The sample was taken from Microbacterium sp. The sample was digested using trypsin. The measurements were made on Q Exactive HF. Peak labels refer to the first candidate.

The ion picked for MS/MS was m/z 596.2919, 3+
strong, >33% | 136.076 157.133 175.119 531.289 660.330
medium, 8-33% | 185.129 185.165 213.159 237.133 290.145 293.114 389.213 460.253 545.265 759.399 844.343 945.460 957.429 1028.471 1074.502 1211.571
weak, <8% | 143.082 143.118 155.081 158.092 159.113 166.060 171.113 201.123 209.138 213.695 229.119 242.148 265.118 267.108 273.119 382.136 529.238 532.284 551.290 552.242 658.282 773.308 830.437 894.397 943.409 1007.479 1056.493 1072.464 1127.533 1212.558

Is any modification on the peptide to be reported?
None to report.

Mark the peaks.
mz,ion
175.119,y1
290.145,y2
389.213,y3
460.253,y4
531.289,y5
660.330,y6
759.399,y7
830.437,y8
945.460,y9
1074.502,y10
1211.571,y11
185.129,b2
957.429,b8
1028.471,b9
1127.533,b10
158.092,y1-NH3
273.119,y2-NH3
1056.493,y10-H2O
529.238,y10-NH3++
157.133,a2
143.082,int(AA)
143.118,int(AV-CO)
171.113,int(AV)
201.123,int(EV-CO)
209.138,int(VH-CO)
229.119,int(EV)
237.133,int(VH)
242.148,int(AAV)
265.118,int(YE-CO)
267.108,int(HE)
293.114,int(YE)
382.136,int(HED)
136.076,immonium Y

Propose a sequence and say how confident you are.
ALYEVHEDAVEAAVDR
Confidence in the match: 0.99
Other candidates: none in contention

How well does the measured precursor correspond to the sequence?
Referenced to the computed m/z of 596.2917, the error is +0.3 ppm.

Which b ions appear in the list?
b2, b8, b9 and b10.